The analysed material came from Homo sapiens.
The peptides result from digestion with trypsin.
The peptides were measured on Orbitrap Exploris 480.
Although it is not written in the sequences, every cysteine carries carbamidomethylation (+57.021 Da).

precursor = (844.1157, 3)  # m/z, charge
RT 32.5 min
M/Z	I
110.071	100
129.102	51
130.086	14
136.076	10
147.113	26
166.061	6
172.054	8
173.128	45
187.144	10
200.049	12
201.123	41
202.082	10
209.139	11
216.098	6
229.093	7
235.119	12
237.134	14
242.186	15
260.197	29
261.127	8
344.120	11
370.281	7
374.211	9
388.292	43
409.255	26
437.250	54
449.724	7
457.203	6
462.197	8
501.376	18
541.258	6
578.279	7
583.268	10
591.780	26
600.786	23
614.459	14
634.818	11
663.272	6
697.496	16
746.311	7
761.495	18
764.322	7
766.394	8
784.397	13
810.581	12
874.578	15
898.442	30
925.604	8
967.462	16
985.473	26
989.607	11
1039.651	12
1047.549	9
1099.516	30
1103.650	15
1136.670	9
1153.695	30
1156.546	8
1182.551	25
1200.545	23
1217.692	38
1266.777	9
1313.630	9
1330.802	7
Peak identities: 147.113 [y1 +K], 260.197 [y2 +L], 388.292 [y3 +K], 501.376 [y4 +I], 614.459 [y5 +L], 761.495 [y6 +M(+15.99)], 874.578 [y7 +I], 989.607 [y8 +D], 1103.650 [y9 +N], 1217.692 [y10 +N], 1047.549 [y18(2+)], 201.123 [b2 +SI], 437.250 [b4 +VH], 784.397 [b7 +PSY], 898.442 [b8 +N], 449.724 [b8(2+)], 985.473 [b9 +S], 1099.516 [b10 +N], 600.786 [b11(2+) +T], 129.102 [y1-18], 130.086 [y1-17], 242.186 [y2-18], 370.281 [y3-18], 697.496 [y6-64], 810.581 [y7-64], 925.604 [y8-64], 1039.651 [y9-64], 1153.695 [y10-64], 1266.777 [y11-64], 766.394 [b7-18], 967.462 [b9-18], 541.258 [b10-18(2+)], 1182.551 [b11-18], 591.780 [b11-18(2+)], 173.128 [a2], 409.255 [a4], 202.082 [int(NS)], 209.139 [int(VH-28)], 216.098 [int(NT)], 229.093 [int(NN)], 235.119 [int(HP)], 237.134 [int(VH)], 261.127 [int(IM(+15.99))], 344.120 [int(NND)], 374.211 [int(IM(+15.99)L)], 457.203 [int(LNND)], 462.197 [int(PSYN)], 663.272 [int(PSYNSN)], 110.071 [imm. H], 136.076 [imm. Y]
Proposed sequence: SIVHPSYNSNTLNNDIM(+15.99)LIKLK - 99%
PTMs: oxidation on M17
Chemical formula: C111H184N30O35S
Precursor mass error: -0.3 ppm
Share of listed intensity explained: 88%
Cleavages seen: 17 of 21
Taxon: Bos taurus
Observed mass: 2529.325 Da